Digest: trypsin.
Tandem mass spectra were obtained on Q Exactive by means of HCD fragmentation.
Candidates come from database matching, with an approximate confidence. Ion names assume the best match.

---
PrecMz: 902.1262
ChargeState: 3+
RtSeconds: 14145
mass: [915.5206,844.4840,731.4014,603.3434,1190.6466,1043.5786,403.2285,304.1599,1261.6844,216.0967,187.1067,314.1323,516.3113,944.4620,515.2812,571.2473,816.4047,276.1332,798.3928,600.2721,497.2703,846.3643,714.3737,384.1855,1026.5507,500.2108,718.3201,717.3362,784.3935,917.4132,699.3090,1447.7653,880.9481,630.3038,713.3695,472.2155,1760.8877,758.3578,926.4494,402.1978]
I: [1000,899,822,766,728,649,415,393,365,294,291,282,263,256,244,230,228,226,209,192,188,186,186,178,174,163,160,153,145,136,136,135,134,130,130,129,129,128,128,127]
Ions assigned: 915.5206 = y8, 844.4840 = y7, 731.4014 = y6, 603.3434 = y5, 1190.6466 = y10, 1043.5786 = y9, 403.2285 = y3, 304.1599 = y2, 1261.6844 = y11, 216.0967 = int. SQ, 187.1067 = b2, 314.1323 = int. PTD, 516.3113 = y4, 944.4620 = b9, 515.2812 = b5, 571.2473 = int. PTDWA, 816.4047 = b8, 276.1332 = int. FQ, 798.3928 = b8-H2O, 497.2703 = b5-H2O, 714.3737 = y6-NH3, 384.1855 = b4-H2O, 1026.5507 = y9-NH3, 500.2108 = int. PTDW, 718.3201 = int. PTDWAF, 717.3362 = b7, 1447.7653 = y12, 880.9481 = y15²⁺, 1760.8877 = y15, 926.4494 = b9-H2O, 402.1978 = b4
Peptide candidates: {"SVSQLSDVQPTDWAFQALQSLVER": "near certain, 99%"}
Theoretical neutral mass: 2703.3504 Da | Precursor error: +2.4 ppm | Matched intensity: 89% | Bond coverage: 17 of 23 | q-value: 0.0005 | Precursor neutral mass: 2703.357 Da | Peptide ends: one end was not made by the enzyme | Order not fixed by the main ion series: S1-V2, S3-Q4, S6-D7, P10-D12, E23-R24